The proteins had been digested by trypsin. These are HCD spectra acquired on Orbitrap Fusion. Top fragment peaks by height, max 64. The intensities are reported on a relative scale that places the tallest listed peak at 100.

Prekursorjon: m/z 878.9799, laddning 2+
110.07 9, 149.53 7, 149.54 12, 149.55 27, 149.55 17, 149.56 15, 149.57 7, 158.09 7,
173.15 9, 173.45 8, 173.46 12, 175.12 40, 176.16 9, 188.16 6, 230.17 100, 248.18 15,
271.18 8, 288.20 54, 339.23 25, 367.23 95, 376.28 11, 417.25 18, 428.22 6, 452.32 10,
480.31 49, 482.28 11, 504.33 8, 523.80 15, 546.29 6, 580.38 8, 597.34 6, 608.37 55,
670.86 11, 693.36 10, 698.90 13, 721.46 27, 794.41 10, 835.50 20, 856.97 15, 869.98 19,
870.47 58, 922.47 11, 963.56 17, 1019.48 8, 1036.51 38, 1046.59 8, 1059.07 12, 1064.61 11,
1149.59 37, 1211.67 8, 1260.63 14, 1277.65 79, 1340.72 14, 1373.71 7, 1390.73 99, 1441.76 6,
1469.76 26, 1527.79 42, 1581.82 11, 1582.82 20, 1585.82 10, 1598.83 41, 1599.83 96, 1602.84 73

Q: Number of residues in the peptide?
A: Peptide length = 12 residues.

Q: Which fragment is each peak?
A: y1 +R 175.12; y2 +L 288.20; y3 +E 417.25; y4 +E 546.29; y5 +F 693.36; y6 +T 794.41; y7 +Q 922.47; y8 +N 1036.51; y9 +I 1149.59; y10 +Q 1277.65; y11 +L 1390.73; b1 +[+229.1629]-H 367.23; b2 +L 480.31; b3 +Q 608.37; b4 +I 721.46; b5 +N 835.50; b6 +Q 963.56; b6 2+ 482.28; b7 +T 1064.61; b8 +F 1211.67; b9 +E 1340.72; b9 2+ 670.86; b10 +E 1469.76; y1-NH3 158.09; y2-NH3 271.18; y8-NH3 1019.48; y10-NH3 1260.63; y11-NH3 1373.71; b7-H2O 1046.59; b7-H2O 2+ 523.80; b8-H2O 2+ 597.34; a1 339.23; a2 452.32; a3 580.38; a10 1441.76; precursor-H2O 2+ 869.98; precursor-NH3 2+ 870.47; imm. H 110.07; whole tag 230.17

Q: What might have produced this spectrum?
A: [+229.1629]-HLQINQTFEELR
Confidence in the match: 99%

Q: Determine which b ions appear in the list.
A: b1, b2, b3, b4, b5, b6, b7, b8, b9 and b10.

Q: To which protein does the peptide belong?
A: Signal transducer and activator of transcription 5A (STAT5A, P42229), residues 141 to 152 (not unique: other genes encoding it, 1).

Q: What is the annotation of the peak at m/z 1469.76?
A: It is b10 at m/z 1469.76: the first 10 residues (HLQINQTFEE), charge 1+.

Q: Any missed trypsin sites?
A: No site was missed.